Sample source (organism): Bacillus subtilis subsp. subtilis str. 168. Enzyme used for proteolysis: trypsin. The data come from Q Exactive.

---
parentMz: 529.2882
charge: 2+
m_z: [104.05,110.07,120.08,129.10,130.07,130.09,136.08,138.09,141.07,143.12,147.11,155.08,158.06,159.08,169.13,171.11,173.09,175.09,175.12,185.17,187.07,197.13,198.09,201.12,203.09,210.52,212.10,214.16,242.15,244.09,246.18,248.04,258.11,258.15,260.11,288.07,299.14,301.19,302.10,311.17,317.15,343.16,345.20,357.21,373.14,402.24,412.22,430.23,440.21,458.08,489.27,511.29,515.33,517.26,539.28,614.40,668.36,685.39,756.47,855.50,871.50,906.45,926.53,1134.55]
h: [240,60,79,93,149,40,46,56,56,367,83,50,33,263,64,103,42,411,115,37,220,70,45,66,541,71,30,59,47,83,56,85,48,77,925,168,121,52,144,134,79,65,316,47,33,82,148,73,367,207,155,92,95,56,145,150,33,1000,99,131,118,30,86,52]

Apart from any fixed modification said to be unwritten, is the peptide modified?
No.

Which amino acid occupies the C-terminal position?
The residue is lysine (K).

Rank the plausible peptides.
MAGIPVNEVK [0.99]

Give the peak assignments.
104.05: M immonium, 129.10: y1-H2O, 130.09: y1-NH3, 143.12: internal GI-CO, 147.11: y1, 169.13: internal PV-CO, 171.11: internal GI, 175.09: a2, 197.13: internal PV, 203.09: b2, 242.15: internal AGI, 244.09: internal NE, 246.18: y2, 260.11: b3, 311.17: internal PVN, 357.21: y3-H2O, 440.21: internal PVNE, 489.27: y4, 539.28: internal PVNEV, 668.36: y6-NH3, 685.39: y6, 855.50: y8, 926.53: y9

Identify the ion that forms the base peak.
Ion: y6. m/z: 685.39. Corresponds to the last 6 residues (PVNEVK), charge 1+.

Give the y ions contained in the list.
y1, y2, y4, y6, y8 and y9.

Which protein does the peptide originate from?
Uncharacterized HTH-type transcriptional regulator YugG (yugG, O05236), residues 28 to 37.